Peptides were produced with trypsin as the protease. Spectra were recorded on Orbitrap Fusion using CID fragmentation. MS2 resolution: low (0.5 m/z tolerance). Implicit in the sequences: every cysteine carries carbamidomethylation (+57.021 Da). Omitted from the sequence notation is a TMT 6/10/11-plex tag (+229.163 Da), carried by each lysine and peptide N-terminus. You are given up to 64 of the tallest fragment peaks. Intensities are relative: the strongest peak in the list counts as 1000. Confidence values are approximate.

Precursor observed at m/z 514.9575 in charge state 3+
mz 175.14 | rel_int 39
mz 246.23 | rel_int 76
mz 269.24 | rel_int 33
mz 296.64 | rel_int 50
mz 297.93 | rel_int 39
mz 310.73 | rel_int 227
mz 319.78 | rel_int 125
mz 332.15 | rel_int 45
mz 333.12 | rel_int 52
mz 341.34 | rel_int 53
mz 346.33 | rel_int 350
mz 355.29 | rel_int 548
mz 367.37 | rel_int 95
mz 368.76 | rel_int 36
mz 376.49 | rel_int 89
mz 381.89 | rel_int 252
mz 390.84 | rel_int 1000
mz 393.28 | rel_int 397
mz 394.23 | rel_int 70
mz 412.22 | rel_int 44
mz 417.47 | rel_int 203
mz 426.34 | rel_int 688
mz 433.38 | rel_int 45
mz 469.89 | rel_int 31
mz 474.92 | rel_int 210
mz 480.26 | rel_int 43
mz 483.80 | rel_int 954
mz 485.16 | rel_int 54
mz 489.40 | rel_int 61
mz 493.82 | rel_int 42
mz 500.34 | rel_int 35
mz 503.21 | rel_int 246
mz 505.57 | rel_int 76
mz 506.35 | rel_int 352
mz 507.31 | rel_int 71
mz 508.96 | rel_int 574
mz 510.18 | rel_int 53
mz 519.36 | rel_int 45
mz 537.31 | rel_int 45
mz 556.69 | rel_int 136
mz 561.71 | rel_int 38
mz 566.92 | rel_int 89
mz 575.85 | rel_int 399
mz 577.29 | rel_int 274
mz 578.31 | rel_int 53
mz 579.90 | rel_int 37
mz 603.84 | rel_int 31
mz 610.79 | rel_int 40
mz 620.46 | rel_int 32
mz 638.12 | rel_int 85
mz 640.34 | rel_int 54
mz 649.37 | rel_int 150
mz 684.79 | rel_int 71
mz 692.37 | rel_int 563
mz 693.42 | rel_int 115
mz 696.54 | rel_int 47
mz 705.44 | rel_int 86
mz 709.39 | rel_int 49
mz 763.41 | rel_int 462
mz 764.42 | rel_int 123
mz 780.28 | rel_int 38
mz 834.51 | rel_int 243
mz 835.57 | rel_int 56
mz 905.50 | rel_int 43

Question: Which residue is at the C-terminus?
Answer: Residue: arginine (R).

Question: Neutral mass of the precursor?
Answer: Neutral mass = 3 × (m/z − 1.00728) = 1541.851 Da.

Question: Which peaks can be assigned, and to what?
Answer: [(175.14, "y1 +R"), (246.23, "y2 +A"), (393.28, "y3 +F"), (506.35, "y4 +L"), (577.29, "y5 +A"), (692.37, "y6 +D"), (763.41, "y7 +A"), (834.51, "y8 +A"), (905.50, "y9 +A"), (367.37, "b1 +H"), (480.26, "b2 +L"), (537.31, "b3 +G"), (269.24, "b3++"), (319.78, "b4++ +T"), (709.39, "b5 +A"), (355.29, "b5++"), (390.84, "b6++ +A"), (426.34, "b7++ +A"), (483.80, "b8++ +D"), (575.85, "b10++ +AL"), (649.37, "b11++ +F"), (620.46, "b4-H2O"), (381.89, "b6-H2O++"), (474.92, "b8-H2O++"), (566.92, "b10-H2O++"), (417.47, "b7-H2O++ or y8++"), (508.96, "precursor-H2O+++"), (394.23, "y3 M+1"), (507.31, "y4 M+1"), (578.31, "y5 M+1"), (693.42, "y6 M+1"), (764.42, "y7 M+1"), (835.57, "y8 M+1")]

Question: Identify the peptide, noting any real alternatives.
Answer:
- HLGTAAADALFAR, near certain

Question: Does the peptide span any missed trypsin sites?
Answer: There are none.